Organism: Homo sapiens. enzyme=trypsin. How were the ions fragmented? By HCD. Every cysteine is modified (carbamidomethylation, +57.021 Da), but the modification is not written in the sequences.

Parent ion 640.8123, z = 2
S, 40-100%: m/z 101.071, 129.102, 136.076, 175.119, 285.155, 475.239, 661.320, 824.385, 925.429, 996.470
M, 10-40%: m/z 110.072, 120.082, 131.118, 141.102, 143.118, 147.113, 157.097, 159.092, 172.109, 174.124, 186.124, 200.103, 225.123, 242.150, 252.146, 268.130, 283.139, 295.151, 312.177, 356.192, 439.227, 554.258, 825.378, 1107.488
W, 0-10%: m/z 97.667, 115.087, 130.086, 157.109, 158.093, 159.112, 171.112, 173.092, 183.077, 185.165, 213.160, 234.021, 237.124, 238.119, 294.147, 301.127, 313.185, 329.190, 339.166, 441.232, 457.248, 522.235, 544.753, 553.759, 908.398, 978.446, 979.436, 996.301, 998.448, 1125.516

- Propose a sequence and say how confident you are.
  [Carbamyl]-LQATYWYHR, very strong

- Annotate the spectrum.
  129.102 a1, 101.071 Imm-Q, 175.119 y1, 996.470 y7, 925.429 y6, 285.155 b2, 661.320 y4, 824.385 y5, 475.239 y3, 136.076 Imm-Y, 157.097 b1, 312.177 y2, 110.072 Imm-H, 159.092 Imm-W, 439.227 b4-H2O, 268.130 b2-NH3, 554.258 y8-NH3++, 295.151 y2-NH3, 200.103 internal QA, 172.109 internal QA-CO, 356.192 b3, 553.759 b8++, 979.436 y7-NH3, 173.092 internal AT, 339.166 b3-NH3, 158.093 y1-NH3, 157.109 y1-H2O, 544.753 b8-H2O++, 301.127 internal YH, 522.235 internal ATYW, 908.398 y6-NH3

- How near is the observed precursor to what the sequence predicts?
  The m/z should be 640.8122 in theory, so the error is +0.2 ppm.

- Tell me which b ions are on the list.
  b1, b2, b3 and b8.

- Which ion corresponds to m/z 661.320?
  That's y4 at m/z 661.320, in other words the last 4 residues (WYHR), charge 1+.